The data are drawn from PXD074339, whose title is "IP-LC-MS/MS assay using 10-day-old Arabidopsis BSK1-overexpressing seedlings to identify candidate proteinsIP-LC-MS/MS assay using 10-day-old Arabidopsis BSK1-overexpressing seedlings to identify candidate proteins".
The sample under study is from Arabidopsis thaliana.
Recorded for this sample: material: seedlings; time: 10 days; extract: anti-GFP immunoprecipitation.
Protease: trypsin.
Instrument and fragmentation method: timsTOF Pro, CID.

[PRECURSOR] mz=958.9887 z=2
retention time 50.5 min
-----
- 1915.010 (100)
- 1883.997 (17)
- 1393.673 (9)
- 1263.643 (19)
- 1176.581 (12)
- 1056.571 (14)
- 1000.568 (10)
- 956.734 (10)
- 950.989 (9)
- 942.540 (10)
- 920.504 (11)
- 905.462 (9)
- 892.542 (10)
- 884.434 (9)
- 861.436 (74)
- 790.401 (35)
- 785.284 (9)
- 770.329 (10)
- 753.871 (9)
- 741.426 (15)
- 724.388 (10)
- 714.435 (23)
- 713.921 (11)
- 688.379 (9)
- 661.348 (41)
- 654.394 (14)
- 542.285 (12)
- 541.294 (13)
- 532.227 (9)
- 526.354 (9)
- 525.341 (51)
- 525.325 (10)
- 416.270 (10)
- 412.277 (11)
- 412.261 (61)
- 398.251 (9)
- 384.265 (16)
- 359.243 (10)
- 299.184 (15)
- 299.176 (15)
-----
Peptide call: IANLIESTDVAENMGALR (prob. 99%)
Elemental formula: C80H137N23O29S; Monoisotopic mass: 1915.9673 Da; Precursor mass error: -2.3 ppm; Intensity explained: 50%; Bond coverage: 10 of 17; Observed mass: 1915.963 Da; Order taken from the database: I1-N3, T8-V10, N13-M14, A16-R18
Assigned peaks: 299.176 b3 | 359.243 y3 | 384.265 a4 | 412.261 b4 | 416.270 y4 | 525.341 b5 | 654.394 b6 | 661.348 y6 | 724.388 b7-NH3 | 741.426 b7 | 790.401 y7 | 861.436 y8 | 1056.571 b10 | 1176.581 y11